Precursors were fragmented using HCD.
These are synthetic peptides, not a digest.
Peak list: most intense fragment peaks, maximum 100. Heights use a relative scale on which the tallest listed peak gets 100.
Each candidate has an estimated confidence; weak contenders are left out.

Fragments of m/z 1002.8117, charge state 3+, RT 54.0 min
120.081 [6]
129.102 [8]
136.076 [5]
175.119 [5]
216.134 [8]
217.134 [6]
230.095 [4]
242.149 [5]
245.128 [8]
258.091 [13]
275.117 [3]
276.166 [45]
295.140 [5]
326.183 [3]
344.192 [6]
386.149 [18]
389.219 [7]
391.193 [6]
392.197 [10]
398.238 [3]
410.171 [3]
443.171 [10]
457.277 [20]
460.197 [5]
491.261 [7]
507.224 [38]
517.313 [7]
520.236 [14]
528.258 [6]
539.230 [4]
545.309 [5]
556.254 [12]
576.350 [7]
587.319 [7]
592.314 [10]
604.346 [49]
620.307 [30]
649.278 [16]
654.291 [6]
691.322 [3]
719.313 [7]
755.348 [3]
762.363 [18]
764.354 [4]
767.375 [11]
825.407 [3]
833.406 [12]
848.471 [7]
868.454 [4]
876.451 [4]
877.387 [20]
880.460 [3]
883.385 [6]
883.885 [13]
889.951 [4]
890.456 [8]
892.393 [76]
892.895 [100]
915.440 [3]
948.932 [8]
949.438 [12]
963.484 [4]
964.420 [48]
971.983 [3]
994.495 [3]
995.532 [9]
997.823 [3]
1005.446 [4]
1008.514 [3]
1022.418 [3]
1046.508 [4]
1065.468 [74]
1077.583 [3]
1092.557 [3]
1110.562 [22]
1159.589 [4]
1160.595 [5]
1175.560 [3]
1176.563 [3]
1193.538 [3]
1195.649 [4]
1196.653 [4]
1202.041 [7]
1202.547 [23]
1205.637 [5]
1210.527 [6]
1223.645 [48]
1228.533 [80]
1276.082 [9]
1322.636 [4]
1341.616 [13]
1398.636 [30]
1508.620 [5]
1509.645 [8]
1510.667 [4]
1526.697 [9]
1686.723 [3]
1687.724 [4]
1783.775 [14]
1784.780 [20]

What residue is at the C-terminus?
Arginine (R).

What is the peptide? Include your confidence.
{"SKQIFPFFDIPC(cam)QGLYTSDLEEDTR": "very high"}

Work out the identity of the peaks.
120.081	F immonium
136.076	Y immonium
175.119	y1
216.134	b2
217.134	int. FP-CO
230.095	int. PC(cam)-CO
242.149	int. QI
245.128	int. FP
258.091	int. PC(cam)
276.166	y2
326.183	b3-H2O
344.192	b3
386.149	int. PC(cam)Q
389.219	int. QIF
391.193	y3
392.197	int. FPF
410.171	int. FFD
443.171	int. PC(cam)QG
457.277	b4
507.224	int. PFFD
517.313	int. KQIF
520.236	y4
556.254	int. PC(cam)QGL
576.350	a5
587.319	b5-NH3
604.346	b5
620.307	int. PFFDI
649.278	y5
719.313	int. PC(cam)QGLY
762.363	y6
833.406	b14++
848.471	b7
877.387	y7
883.385	y15-H2O++
883.885	y15-NH3++
889.951	b15++
890.456	b15++ isotope
892.393	y15++
892.895	y15++ isotope
948.932	y16++
949.438	y16++ isotope
964.420	y8
995.532	b8
1065.468	y9
1092.557	b9-H2O
1110.562	b9
1193.538	y20-NH3++
1195.649	a10
1196.653	a10 isotope
1202.041	y20++
1205.637	b10-H2O
1210.527	y10-H2O
1223.645	b10
1228.533	y10
1341.616	y11
1398.636	y12
1526.697	y13
1686.723	y14
1687.724	y14 isotope
1783.775	y15
1784.780	y15 isotope

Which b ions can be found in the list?
b2, b3, b4, b5, b7, b8, b9, b10, b14 and b15.

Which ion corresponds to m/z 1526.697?
You are looking at y13 at m/z 1526.697, which corresponds to the last 13 residues (QGLYTSDLEEDTR), charge 1+.

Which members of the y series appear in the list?
y1, y2, y3, y4, y5, y6, y7, y8, y9, y10, y11, y12, y13, y14, y15, y16 and y20.

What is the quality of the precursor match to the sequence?
The calculated value is m/z 1002.8112, and the resulting error is +0.5 ppm.